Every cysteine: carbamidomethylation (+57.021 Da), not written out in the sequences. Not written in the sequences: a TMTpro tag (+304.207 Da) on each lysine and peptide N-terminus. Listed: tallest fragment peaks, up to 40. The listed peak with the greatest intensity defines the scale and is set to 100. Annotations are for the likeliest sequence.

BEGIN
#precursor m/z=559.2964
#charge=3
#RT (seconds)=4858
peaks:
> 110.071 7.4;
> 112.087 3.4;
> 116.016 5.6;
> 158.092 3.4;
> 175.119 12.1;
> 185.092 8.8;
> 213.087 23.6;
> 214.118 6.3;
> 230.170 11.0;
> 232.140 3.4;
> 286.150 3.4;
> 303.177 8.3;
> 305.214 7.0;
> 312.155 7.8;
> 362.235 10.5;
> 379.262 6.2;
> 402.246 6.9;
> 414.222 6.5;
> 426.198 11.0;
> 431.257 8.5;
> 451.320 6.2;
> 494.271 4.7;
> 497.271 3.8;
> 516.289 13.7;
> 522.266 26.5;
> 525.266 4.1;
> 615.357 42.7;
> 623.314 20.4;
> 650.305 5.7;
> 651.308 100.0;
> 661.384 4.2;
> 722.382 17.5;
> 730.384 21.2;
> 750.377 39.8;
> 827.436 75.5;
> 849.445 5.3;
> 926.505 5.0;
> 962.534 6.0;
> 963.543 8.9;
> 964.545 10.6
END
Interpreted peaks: y1 +R (175.119) | y2 +G (232.140) | y3 +A (303.177) | y4 +V (402.246) | y5 +N (516.289) | y6 +V (615.357) | y7 +D (730.384) | y8 +P (827.436) | y8(2+) (414.222) | y9 +V (926.505) | b1 +G (362.235) | b2 +C (522.266) | b3 +E (651.308) | b4 +V (750.377) | b5 +V (849.445) | y1-NH3 (158.092) | y3-NH3 (286.150) | a2 (494.271) | a3 (623.314) | a4 (722.382) | internal-PD-CO (185.092) | internal-PD (213.087) | internal-VN (214.118) | internal-VPD (312.155) | internal-PDVN (426.198) | internal-PDVNV (525.266) | immonium R-NH3 (112.087) | whole tag (305.214)
Best match: GCEVVPDVNVAGR (confidence 99%)
Chemical formula: C64[13C]7H119N19[15N]2O23S | Calculated monoisotopic mass: 1674.8684 Da | Precursor error: -0.6 ppm | Share of listed intensity explained: 86% | Cleavages seen: 12 of 12 | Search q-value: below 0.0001 | Organism: Homo sapiens | Neutral mass: 1674.867 Da

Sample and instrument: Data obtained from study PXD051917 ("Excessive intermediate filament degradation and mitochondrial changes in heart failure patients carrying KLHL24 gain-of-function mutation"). The sample was sourced from Homo sapiens. Digest: trypsin. How were the spectra acquired? On Orbitrap Exploris 480, using HCD.